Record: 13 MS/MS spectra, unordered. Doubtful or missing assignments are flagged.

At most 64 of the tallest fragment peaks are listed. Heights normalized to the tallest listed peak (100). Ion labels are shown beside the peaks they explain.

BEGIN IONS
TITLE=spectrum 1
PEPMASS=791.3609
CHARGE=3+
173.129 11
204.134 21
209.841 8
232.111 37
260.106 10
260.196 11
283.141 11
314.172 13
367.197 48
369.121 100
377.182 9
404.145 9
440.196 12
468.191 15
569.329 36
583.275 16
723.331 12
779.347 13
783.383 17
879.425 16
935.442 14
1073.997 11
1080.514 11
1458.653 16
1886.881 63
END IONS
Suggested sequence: none found
Measured neutral mass: 2371.061 Da

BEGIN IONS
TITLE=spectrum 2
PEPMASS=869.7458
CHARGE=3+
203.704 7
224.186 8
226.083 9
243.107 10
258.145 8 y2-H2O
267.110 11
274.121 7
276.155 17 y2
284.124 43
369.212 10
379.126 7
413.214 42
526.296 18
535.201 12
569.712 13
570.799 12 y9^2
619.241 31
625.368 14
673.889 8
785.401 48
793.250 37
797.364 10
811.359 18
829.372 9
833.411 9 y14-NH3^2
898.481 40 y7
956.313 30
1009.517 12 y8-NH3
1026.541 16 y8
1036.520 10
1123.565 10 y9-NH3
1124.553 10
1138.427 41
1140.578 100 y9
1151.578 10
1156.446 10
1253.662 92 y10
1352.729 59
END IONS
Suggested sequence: QFEGLQGYQEGN[Deamidated]INQKMISYEK with an M+2 precursor
P(correct): 0.30
Other possibilities: QFEGLQGYQ[Deamidated]EGNINQKMISYEK with an M+2 precursor, 0.10; QFEGLQ[Deamidated]GYQEGNINQKMISYEK with an M+2 precursor, 0.10; Q[Deamidated]FEGLQGYQEGNINQKMISYEK with an M+2 precursor, 0.10; another sequence or form, 0.40
Measured neutral mass: 2606.216 Da (M+2 peak)

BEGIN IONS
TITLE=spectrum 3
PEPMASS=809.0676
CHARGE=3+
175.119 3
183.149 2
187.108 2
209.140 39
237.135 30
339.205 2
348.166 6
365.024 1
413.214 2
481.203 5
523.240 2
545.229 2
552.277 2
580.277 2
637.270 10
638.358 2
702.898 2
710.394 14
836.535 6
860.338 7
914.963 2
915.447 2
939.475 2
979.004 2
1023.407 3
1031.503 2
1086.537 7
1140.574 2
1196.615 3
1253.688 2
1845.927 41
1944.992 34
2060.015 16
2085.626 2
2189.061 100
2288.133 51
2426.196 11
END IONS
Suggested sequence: no confident match
Measured neutral mass: 2424.181 Da

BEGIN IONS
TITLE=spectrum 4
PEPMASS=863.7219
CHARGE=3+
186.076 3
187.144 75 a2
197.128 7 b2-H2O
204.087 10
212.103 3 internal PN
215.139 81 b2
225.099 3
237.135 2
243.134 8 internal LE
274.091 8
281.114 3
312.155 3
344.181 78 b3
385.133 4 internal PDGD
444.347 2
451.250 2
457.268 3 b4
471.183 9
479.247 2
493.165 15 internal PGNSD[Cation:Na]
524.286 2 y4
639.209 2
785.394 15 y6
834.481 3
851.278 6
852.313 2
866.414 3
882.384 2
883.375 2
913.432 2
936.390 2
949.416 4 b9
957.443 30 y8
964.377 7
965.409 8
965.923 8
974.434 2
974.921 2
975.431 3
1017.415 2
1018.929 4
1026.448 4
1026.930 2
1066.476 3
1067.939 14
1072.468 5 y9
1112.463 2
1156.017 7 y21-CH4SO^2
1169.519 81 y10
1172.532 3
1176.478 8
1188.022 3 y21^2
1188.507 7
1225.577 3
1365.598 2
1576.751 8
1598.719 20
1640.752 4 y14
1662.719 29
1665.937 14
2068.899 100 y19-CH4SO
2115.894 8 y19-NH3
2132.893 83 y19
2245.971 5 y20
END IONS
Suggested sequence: TLEIPGNSDPNM[Oxidation]IPDGDFNSYVR plus a sodium ion in place of a proton (+21.982 Da), site not determined
P(correct): 0.20
Other possibilities: TLEIP[Oxidation]GNSDPNMIPDGDFNSYVR + a sodium ion in place of a proton (+21.982 Da) (site open), 0.15; another sequence or form, 0.65
The site of the modification is ambiguous.
Measured neutral mass: 2588.144 Da

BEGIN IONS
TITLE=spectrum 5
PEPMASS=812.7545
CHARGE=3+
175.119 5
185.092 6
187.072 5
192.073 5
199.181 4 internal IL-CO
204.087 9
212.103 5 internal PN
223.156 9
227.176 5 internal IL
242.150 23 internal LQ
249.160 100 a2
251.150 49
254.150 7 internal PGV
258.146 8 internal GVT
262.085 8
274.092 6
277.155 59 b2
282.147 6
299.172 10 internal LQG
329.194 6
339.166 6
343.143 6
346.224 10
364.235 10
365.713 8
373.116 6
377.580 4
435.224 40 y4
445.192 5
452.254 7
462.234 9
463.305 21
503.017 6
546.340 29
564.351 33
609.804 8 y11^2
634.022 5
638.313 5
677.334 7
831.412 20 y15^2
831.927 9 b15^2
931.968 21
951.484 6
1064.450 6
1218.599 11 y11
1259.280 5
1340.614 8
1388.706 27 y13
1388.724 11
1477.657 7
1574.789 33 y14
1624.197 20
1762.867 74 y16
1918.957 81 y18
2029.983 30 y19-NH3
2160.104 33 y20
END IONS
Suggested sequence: YILQGVTSWGLGC[Carbamidomethyl]ARPNKPGVY
P(correct): 0.90
Error: -0.1 ppm; Measured neutral mass: 2435.242 Da; Peptide ends: one end was not made by the enzyme

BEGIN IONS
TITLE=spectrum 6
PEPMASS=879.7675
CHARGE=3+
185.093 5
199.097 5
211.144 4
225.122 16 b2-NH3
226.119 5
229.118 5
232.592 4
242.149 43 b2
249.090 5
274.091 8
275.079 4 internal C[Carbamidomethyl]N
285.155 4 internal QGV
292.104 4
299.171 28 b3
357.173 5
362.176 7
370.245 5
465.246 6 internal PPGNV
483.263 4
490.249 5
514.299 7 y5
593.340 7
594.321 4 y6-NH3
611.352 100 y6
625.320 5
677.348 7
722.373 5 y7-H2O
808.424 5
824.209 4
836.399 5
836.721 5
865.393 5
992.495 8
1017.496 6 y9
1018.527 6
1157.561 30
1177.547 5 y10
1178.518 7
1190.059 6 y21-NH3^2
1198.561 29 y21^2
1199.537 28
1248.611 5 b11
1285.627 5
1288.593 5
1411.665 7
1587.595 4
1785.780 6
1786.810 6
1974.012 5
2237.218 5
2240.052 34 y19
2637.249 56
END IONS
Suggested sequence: LQGVEETNIELLVC[Carbamidomethyl]NYEPPGNVK plus a sodium ion in place of a proton (+21.982 Da), site not determined
P(correct): 0.40
Other possibilities: another sequence or form, 0.60
Measured neutral mass: 2636.281 Da

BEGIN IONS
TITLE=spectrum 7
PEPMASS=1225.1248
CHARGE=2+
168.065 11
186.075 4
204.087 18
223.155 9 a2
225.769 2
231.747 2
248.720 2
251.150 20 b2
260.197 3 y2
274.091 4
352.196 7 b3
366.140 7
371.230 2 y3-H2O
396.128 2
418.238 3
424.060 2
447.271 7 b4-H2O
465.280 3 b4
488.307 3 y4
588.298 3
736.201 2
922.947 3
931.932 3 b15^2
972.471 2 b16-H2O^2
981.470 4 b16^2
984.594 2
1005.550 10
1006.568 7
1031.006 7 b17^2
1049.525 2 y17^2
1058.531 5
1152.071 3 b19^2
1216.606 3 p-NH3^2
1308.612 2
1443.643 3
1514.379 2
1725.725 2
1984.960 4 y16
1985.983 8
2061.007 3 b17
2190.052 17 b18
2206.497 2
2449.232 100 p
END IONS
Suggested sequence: HLTIPYFRDEELSC[Carbamidomethyl]TVVELK
P(correct): 0.90
Error: -0.3 ppm; Source protein: Alpha-1-antichymotrypsin (SERPINA3, P01011); Measured neutral mass: 2448.235 Da; Peptide ends: one end was not made by the enzyme

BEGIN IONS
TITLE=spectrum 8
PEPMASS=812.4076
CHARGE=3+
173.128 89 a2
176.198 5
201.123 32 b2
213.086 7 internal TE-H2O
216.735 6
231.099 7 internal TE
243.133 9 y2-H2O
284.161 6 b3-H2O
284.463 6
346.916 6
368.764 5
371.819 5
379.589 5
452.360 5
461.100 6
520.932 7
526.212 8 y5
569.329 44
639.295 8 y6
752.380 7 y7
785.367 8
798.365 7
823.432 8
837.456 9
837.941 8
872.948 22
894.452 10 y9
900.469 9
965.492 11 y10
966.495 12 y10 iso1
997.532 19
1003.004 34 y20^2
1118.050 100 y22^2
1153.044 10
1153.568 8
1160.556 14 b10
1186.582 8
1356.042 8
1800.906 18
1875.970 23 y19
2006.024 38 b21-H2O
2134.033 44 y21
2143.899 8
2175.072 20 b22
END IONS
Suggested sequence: SLTEEMALREPAAAAAALLGGEEI + a sodium ion in place of a proton (+21.982 Da) (site open)
P(correct): 0.90
Source protein: Dickkopf-related protein 3 (DKK3, Q9UBP4); Measured neutral mass: 2434.201 Da

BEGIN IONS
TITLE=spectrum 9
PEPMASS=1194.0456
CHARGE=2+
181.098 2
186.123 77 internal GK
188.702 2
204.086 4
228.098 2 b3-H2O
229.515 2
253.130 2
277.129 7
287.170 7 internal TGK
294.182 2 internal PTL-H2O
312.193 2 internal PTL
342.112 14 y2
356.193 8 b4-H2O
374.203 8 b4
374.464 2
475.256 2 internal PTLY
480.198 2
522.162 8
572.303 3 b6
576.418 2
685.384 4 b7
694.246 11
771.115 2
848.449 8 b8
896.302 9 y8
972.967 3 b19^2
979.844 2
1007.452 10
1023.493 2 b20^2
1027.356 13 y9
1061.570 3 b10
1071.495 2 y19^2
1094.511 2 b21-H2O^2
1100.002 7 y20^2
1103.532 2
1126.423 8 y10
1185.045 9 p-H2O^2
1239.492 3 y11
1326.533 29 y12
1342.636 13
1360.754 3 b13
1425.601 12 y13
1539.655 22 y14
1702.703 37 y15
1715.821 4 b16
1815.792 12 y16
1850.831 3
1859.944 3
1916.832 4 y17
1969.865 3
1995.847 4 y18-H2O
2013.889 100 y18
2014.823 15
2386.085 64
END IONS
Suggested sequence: STGKPTLYNVSLVMSDTAGTC[Carbamidomethyl]Y with a sodium ion in place of a proton (+21.982 Da) (unlocalised)
P(correct): 0.90
Source protein: Immunoglobulin mu heavy chain (P0DOX6); Measured neutral mass: 2386.077 Da

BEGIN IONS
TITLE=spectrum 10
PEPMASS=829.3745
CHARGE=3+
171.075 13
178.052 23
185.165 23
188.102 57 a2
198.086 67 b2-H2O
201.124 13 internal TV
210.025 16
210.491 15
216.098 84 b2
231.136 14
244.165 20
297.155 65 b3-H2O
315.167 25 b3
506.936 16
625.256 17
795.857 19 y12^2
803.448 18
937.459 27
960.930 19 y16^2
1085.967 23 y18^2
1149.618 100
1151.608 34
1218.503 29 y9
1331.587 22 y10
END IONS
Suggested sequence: NTVYSSSGVC[Carbamidomethyl]VLYEC[Carbamidomethyl]KDQTM[Oxidation]K with an M+1 precursor
P(correct): 0.90
Source protein: Protein kinase C-binding protein NELL2 (NELL2, Q99435); Measured neutral mass: 2485.102 Da (M+1 peak)

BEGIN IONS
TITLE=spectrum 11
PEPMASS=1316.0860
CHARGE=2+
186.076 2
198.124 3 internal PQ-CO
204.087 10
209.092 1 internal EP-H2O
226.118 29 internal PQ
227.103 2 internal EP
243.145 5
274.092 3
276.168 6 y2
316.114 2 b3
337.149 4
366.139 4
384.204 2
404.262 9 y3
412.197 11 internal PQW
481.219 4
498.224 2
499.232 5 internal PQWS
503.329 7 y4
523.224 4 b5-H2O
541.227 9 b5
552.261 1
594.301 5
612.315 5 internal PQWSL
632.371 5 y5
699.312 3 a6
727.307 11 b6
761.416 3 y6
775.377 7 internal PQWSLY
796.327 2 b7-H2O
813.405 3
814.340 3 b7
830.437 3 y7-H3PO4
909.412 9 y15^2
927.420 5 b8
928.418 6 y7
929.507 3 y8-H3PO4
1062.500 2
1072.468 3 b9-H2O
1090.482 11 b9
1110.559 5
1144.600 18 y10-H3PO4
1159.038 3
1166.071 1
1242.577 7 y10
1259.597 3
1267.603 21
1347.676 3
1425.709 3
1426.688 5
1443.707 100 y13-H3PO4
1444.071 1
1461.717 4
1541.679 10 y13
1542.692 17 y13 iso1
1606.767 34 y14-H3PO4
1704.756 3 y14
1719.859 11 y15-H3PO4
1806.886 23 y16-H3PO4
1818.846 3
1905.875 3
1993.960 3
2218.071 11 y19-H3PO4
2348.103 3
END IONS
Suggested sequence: ADEPQWSLYPSDSQVS[Phospho]EEVKTR
P(correct): 0.99
Error: +1.4 ppm; Source protein: Secretogranin-1 (CHGB, P05060); Measured neutral mass: 2630.157 Da

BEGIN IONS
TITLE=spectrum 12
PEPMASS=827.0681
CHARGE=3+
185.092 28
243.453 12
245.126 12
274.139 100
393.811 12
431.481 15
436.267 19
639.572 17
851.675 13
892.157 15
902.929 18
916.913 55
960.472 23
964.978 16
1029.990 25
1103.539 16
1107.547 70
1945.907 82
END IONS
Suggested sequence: none found
Measured neutral mass: 2478.182 Da

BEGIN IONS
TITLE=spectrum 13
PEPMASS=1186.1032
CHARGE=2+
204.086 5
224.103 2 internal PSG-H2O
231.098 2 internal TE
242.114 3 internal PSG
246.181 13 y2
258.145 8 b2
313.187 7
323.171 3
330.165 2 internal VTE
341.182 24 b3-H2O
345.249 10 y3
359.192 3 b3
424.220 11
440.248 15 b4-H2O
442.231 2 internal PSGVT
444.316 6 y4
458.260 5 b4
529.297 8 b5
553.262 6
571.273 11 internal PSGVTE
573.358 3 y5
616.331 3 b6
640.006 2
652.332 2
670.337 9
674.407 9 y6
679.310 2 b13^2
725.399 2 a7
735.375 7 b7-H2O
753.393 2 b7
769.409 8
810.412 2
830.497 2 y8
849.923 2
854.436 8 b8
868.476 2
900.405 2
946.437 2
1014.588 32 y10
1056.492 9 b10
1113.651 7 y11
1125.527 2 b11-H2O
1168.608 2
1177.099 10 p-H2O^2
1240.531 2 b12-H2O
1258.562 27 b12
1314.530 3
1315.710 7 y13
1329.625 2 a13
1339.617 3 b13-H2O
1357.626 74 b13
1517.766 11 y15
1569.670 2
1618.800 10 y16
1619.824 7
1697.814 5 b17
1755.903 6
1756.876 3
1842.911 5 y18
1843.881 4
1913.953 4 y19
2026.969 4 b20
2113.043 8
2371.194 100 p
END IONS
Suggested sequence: [Carbamidomethyl]-VTTVASHTSDSDVPSGVTEVVVK
P(correct): 0.65
Other possibilities: another sequence or form, 0.35
Measured neutral mass: 2370.192 Da

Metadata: The sample comes from Homo sapiens. Enzyme: trypsin. Spectrometer: Q Exactive. Charge deconvolution was applied to those fragments whose charge was readable.